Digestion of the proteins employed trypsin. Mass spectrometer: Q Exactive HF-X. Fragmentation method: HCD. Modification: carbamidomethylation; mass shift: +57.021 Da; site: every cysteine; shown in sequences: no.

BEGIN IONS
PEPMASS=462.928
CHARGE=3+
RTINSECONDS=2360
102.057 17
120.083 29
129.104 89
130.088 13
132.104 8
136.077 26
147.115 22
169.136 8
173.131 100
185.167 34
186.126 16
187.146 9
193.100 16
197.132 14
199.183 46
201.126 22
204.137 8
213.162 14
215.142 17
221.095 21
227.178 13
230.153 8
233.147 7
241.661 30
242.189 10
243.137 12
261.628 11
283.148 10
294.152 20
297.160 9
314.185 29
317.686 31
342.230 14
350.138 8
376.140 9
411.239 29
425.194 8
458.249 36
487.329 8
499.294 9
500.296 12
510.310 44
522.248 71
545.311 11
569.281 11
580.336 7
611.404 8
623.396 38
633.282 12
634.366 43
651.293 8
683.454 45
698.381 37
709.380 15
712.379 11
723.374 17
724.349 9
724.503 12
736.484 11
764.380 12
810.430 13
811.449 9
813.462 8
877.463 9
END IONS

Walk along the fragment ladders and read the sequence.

The neutral mass is 1385.762 Da for the 3+ precursor at m/z 462.928.

We read the y series from the C-terminus, starting from water plus a proton (19.018):
y1 147.115: +128.097 = K
y2 294.152: +147.037 = M(+15.99)
y3 425.194: +131.042 = M
y4 522.248: +97.054 = P
y5 651.293: +129.045 = E
y6 764.380: +113.087 = L/I
y7 877.463: +113.083 = L/I
Last y ion to MH+: 509.31 = unidentified residues

b ladder (N-terminus first), start = proton (1.007):
b 314.185: +313.178 = unidentified residues
b 411.239: +97.054 = P
b 510.310: +99.071 = V
b 623.396: +113.086 = L/I
b 736.484: +113.088 = L/I

These singly charged ions give only part of the sequence: (313.178 Da)PVLLEPMM(ox)K. Read L as L or I.

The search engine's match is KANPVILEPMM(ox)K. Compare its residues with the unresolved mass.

313.178 = KAN (calculated 313.175)
Its calculated mass is 1385.741 Da, and the precursor gives 1385.762.

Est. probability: 95%
Peak identities:
mz,ion
102.057,Imm-E
129.104,y1-18
130.088,y1-17
147.115,y1
230.153,y2-64
261.628,y4^2
294.152,y2
297.160,b3-17
314.185,b3
376.140,PMM(ox) internal
411.239,b4
425.194,y3
458.249,y4-64
510.310,b5
522.248,y4
623.396,b6
633.282,y5-18
651.293,y5
736.484,b7
764.380,y6
813.462,y7-64
877.463,y7